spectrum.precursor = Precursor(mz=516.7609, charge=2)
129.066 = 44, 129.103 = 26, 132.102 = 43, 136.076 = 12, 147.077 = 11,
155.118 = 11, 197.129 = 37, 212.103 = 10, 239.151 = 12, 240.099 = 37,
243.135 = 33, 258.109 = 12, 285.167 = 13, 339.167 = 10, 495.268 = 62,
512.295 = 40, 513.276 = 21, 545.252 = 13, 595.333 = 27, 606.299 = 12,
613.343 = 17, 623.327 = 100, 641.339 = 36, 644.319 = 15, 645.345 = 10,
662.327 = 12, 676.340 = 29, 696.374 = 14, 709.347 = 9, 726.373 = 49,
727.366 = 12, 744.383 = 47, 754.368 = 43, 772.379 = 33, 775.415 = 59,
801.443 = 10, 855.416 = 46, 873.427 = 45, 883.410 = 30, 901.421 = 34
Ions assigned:
132.10	y1 +I
676.34	y5
775.42	y6 +V
258.11	b2 +EQ
513.28	b4 +VR
641.34	b5 +Q
772.38	b6 +M
901.42	b7 +E
243.14	y2-H2O
240.10	b2-H2O
339.17	b3-H2O
495.27	b4-H2O
623.33	b5-H2O
754.37	b6-H2O
883.41	b7-H2O
613.34	a5
744.38	a6
873.43	a7
285.17	int. RQ
512.30	int. QVRQ
545.25	int. RQME
Likeliest peptide: EQVRQMEI, 99%
Modified residues: none | Cleavages seen: 6 of 7 | Organism: Homo sapiens | Precursor neutral mass: 1031.507 Da | Order taken from the database: E1-Q2

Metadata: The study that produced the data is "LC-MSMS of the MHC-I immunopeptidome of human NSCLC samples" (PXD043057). The sample was obtained from Homo sapiens. Recorded for this sample: material: lung tumor tissue; clinical group: non-small cell lung carcinoma; extract: MHC class I immunoprecipitation (W6/32), eluted peptides. The peptides were not produced by a protease digestion step. Recorded on orbitrap.